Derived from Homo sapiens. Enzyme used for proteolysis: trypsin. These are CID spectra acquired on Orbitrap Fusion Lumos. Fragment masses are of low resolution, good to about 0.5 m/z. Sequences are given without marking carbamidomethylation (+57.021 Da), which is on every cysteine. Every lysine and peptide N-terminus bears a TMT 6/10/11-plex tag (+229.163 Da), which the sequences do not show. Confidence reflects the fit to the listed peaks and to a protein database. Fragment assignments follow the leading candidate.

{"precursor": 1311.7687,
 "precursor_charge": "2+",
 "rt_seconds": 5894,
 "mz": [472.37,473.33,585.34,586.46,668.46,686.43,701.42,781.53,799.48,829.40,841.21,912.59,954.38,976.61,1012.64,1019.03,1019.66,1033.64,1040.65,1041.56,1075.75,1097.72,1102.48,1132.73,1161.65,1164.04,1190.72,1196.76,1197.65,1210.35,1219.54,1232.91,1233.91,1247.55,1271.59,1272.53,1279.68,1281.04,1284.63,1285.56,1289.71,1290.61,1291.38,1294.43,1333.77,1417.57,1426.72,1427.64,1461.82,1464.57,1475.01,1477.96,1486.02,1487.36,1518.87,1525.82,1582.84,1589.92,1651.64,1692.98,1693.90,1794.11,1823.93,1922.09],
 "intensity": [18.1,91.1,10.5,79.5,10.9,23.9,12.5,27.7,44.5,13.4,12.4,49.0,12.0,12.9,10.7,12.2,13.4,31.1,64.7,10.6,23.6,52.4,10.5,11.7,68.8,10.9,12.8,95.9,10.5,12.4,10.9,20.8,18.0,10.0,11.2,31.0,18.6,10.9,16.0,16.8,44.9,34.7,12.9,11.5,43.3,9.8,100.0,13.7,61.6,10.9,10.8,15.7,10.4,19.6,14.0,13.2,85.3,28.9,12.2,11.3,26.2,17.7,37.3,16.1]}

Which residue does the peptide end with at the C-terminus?
K = lysine.

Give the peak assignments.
{"473.33": "y2+", "586.46": "y3+", "701.42": "y4+", "829.40": "y5+", "976.61": "y6+", "1033.64": "y7+", "1161.65": "y9+", "1289.71": "y10+", "1426.72": "y11+", "1525.82": "y12+", "1582.84": "y13+", "1823.93": "y15+", "1019.66": "y17++", "1132.73": "y19++", "472.37": "b2+", "585.34": "b3+", "686.43": "b4+", "799.48": "b5+", "912.59": "b6+", "1040.65": "b7+", "1097.72": "b8+", "1196.76": "b9+", "1333.77": "b10+", "1461.82": "b11+", "1518.87": "b12+", "1589.92": "b13+", "1794.11": "b15+", "1922.09": "b16+", "1075.75": "b18++", "1692.98": "y14-H2O+", "1693.90": "y14-NH3+", "668.46": "b4-H2O+", "781.53": "b5-H2O+", "1012.64": "a7+", "1041.56": "b7+ isotope", "1197.65": "b9+ isotope", "1290.61": "y10+ isotope", "1427.64": "y11+ isotope"}

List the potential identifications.
EILTLLQGVHQGAGFQDIPK
Probability correct: 0.99

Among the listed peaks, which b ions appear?
b2, b3, b4, b5, b6, b7, b8, b9, b10, b11, b12, b13, b15, b16 and b18.

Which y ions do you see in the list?
y2, y3, y4, y5, y6, y7, y9, y10, y11, y12, y13, y15, y17 and y19.

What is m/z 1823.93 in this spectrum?
The annotation at m/z 1823.93 is y15+, which stands for the last 15 residues (LQGVHQGAGFQDIPK), charge 1+.

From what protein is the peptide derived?
Translin (TSN, Q15631), residues 37 to 56.